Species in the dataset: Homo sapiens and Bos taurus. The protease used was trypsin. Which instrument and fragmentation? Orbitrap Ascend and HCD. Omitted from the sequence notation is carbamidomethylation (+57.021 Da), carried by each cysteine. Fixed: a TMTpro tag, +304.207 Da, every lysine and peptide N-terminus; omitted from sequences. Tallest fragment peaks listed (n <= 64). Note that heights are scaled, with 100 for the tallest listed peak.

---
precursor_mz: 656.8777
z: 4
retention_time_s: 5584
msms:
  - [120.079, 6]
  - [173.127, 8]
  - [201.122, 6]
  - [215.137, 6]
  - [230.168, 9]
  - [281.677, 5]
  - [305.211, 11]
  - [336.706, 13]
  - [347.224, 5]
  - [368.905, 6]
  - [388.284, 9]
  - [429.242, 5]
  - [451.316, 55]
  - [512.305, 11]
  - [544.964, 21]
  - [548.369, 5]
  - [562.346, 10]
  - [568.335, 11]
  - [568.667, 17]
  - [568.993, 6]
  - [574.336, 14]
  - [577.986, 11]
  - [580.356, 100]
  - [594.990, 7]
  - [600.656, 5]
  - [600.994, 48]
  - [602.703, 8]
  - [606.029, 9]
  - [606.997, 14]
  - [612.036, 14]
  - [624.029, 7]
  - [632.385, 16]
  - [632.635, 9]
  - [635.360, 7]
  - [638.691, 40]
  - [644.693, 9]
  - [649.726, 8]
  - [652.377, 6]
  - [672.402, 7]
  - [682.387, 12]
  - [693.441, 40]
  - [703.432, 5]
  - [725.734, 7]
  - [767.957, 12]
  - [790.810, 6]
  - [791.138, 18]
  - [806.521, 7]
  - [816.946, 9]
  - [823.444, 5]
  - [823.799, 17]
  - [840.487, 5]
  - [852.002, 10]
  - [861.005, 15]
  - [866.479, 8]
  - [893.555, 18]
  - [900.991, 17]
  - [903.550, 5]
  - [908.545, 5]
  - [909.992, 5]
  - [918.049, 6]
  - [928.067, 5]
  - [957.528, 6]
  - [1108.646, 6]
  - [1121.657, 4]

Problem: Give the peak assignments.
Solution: internal SL-CO = 173.127, internal SL = 201.122, y2-H2O++ = 281.677, whole tag = 305.211, b3-H3PO4++ = 336.706, y3++ = 347.224, y1 = 451.316, b8+++ = 544.964, y2-H2O = 562.346, b9+++ = 577.986, y2 = 580.356, b10+++ = 606.997, parent-H3PO4++++ = 632.385, parent-H3PO4++++ iso1 = 632.635, b11+++ = 644.693, b3-H3PO4 = 672.402, b12+++ = 682.387, y3 = 693.441, b7-H3PO4++ = 703.432, b8-H3PO4++ = 767.957, y4 = 806.521, b8++ = 816.946, b10-H3PO4++ = 861.005, b9++ = 866.479, y5 = 893.555, b10-H2O++ = 900.991, b10++ = 909.992, y11++ = 928.067, b11-H2O++ = 957.528, y7 = 1121.657

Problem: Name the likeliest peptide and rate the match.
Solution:
1. RQT(ph)KTSLEVSLLEK	highly likely, 90%

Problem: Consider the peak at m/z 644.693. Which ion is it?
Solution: The m/z 644.693 peak is b11+++, meaning the first 11 residues (RQTKTSLEVSL), charge 3+.

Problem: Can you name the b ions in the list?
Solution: b8, b9, b10, b11 and b12.

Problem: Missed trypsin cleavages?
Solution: Number missed: 2, directly after R1 and K4.